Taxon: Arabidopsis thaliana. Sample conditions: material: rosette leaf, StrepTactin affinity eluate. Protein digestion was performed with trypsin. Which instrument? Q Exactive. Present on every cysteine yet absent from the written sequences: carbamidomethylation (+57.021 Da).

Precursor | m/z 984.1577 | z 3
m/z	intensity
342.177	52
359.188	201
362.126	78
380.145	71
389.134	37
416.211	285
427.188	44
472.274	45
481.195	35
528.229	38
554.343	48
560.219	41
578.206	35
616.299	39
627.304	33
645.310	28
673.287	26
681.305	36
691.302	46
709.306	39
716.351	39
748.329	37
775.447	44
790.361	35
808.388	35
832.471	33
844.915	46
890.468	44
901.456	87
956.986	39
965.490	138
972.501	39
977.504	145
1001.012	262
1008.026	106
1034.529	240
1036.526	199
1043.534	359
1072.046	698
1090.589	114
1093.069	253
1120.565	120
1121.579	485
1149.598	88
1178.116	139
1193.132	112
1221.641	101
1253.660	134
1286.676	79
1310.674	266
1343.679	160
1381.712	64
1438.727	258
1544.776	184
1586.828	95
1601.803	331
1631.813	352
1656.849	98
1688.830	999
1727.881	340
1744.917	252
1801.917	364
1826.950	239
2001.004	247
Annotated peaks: none
Sequences that fit: unknown